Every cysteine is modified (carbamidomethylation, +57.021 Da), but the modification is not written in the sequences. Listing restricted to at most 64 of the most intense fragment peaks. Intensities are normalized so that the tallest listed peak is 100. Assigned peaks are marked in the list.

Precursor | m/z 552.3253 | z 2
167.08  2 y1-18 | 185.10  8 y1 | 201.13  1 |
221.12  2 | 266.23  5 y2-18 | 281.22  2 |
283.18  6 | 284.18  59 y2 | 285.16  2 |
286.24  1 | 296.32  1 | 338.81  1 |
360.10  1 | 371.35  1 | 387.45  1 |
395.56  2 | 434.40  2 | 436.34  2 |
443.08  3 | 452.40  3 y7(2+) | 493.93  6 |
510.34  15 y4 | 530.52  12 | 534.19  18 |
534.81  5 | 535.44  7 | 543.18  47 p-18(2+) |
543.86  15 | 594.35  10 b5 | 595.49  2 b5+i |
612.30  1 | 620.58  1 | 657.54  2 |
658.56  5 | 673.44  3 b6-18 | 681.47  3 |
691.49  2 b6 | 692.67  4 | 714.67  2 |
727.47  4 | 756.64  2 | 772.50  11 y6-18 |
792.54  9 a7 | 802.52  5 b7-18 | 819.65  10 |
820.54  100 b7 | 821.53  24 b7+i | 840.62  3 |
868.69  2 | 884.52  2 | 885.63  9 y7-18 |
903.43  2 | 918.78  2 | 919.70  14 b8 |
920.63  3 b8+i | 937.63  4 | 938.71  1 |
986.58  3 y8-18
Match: VTINR[+10.0083]PEVR[+10.0083]
Estimated confidence: 99%
Other possibilities: none
Molecular formula: C34[13C]12H82N8[15N]8O14
Calculated monoisotopic mass: 1102.6362 Da
Backbone bonds with an ion: 5 of 8
Protein match: 1,4-dihydroxy-2-naphthoyl-CoA synthase (menB, Q99V48)
Measured neutral mass: 1102.636 Da
Residues whose order the peaks leave open: V1-T2, I3-R5

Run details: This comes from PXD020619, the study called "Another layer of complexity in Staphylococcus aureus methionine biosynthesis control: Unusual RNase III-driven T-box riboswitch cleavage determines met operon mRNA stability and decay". Sample: Staphylococcus aureus subsp. aureus str. Newman. Conditions of this sample: strain: Newman; material: cells; medium: chemically defined medium without methionine; treatment: methionine addition after methionine deprivation; dose: 10 mM methionine. Digestion of the proteins employed trypsin. Fragment masses are of low resolution, good to about 0.5 m/z.